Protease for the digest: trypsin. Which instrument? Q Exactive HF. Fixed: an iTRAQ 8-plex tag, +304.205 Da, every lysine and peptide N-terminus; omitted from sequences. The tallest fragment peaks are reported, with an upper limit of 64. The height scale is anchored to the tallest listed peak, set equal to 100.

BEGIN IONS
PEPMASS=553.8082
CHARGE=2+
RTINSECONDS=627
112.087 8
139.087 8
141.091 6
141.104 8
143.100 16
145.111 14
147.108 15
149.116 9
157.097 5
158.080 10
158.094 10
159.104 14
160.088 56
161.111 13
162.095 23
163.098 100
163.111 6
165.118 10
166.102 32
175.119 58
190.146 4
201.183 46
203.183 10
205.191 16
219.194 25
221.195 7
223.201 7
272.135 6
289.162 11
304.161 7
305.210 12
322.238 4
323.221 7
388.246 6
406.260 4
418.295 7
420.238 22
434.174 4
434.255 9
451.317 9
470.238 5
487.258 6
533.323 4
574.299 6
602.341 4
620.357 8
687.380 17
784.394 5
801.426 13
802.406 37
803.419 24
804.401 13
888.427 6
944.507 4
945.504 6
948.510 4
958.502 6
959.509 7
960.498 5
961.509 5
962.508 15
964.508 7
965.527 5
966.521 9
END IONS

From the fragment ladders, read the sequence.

The precursor m/z of 553.8082 at charge 2+ translates to a neutral mass of 1105.602 Da.

y series | from C-terminus | start H2O + H+ (19.018):
y1 175.119: +156.101 = R
y2 289.162: +114.043 = N
y4 487.258: +198.096 = a gap (could be P + T, in either order)
y5 574.299: +87.041 = S
y6 687.380: +113.081 = L/I
Difference between MH+ and the last y ion: 419.23 = D with the terminal +304.21

b series, N-terminal residue first, counted from a proton (1.007):
b1 420.238: +419.231 = D with the terminal +304.21
b2 533.323: +113.085 = L/I
b3 620.357: +87.034 = S

Putting the steps together: DLS<198.096>NR. This is not a full sequence. Mass does not tell L from I, so L stands for either.

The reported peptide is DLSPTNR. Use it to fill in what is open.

- PT: calculated 198.100, observed 198.096
Total: 1105.603 Da calculated, 1105.602 Da from the precursor.

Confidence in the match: strong, 95%
Matched peaks:
175.119: y1
420.238: b1
687.380: y6
305.210: whole tag
289.162: y2
158.094: y1-NH3
112.087: imm(R-NH3)
620.357: b3
487.258: y4
272.135: y2-NH3
574.299: y5
470.238: y4-NH3
533.323: b2
602.341: b3-H2O